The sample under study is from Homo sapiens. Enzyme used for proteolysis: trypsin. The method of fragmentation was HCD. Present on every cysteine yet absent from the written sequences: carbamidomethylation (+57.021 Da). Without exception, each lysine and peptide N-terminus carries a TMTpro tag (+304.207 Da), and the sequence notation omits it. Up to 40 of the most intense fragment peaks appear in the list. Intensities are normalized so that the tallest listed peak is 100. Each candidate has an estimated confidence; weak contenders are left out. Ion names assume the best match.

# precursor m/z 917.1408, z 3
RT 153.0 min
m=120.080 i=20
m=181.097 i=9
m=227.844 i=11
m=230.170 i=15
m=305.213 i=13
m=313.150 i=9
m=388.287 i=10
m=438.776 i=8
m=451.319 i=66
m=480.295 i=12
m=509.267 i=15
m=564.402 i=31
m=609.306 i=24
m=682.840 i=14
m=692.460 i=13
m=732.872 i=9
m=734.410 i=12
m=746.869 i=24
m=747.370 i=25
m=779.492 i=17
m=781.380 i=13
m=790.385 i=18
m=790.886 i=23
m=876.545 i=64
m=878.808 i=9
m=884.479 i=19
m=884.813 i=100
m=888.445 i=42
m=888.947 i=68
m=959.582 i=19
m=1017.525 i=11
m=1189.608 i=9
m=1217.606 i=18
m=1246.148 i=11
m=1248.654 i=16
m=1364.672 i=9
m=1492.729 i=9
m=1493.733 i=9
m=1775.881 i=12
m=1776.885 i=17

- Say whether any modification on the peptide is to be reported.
  Yes, this peptide carries phosphorylation on T14.

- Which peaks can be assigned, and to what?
  120.08: immonium F; 305.21: whole tag; 313.15: internal-PSQ; 438.78: y5++; 451.32: y1; 480.30: y6-H3PO4++; 509.27: b7++; 564.40: y2; 609.31: b9++; 682.84: b10++; 692.46: y3; 734.41: b4; 746.87: b11++; 747.37: b11++ M+1; 779.49: y4; 781.38: b12-H2O++; 790.39: b12++; 790.89: b12++ M+1; 876.55: y5; 884.48: parent-H3PO4+++; 888.45: b14-H3PO4++; 888.95: b14-H3PO4++ M+1; 959.58: y6-H3PO4; 1017.53: b7; 1189.61: a9; 1217.61: b9; 1364.67: b10; 1492.73: b11; 1493.73: b11 M+1; 1775.88: b14-H3PO4; 1776.89: b14-H3PO4 M+1

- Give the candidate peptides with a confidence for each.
  * SRGEGPEAEFQSLT[Phospho]PSQIK, 98%

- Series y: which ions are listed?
  y1, y2, y3, y4 and y5.

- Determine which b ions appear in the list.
  b4, b7, b9, b10, b11 and b12.

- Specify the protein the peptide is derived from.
  Uncharacterized protein C1orf198 (C1orf198, Q9H425), residues 198 to 216.

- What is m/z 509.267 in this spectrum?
  m/z 509.267 is labelled b7++, which refers to the first 7 residues (SRGEGPE), charge 2+.